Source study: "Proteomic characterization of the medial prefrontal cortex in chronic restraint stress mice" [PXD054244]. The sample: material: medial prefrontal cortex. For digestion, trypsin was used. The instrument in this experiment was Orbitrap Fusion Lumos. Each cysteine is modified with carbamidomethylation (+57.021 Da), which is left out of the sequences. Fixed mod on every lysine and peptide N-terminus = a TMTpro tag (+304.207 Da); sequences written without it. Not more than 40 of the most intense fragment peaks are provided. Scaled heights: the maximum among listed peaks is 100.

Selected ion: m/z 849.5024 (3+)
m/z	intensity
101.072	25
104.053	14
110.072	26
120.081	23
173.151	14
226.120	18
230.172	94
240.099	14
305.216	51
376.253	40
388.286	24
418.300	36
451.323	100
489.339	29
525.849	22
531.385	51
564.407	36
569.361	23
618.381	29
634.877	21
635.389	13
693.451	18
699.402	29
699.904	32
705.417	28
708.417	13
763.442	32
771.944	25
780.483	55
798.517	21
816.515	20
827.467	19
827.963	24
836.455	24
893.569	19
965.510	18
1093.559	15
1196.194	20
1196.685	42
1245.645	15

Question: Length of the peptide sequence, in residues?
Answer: Residues: 14.

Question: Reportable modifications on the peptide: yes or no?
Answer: Modifications to report: none.

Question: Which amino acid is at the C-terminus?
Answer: Lysine (K)

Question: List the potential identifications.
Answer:
1) KAIESMEQQLSELK: 0.90

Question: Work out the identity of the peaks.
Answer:
y1	451.323
y2	564.407
y3	693.451
y4	780.483
y5	893.569
b4²⁺	525.849
b5²⁺	569.361
b6²⁺	634.877
b7²⁺	699.402
b8²⁺	763.442
b9²⁺	827.467
immonium Q	101.072
immonium M	104.053
whole tag	305.216
b7²⁺ 13C	699.904
b9²⁺ 13C	827.963

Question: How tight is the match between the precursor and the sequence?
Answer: Expected m/z 849.4942; deviation +9.7 ppm.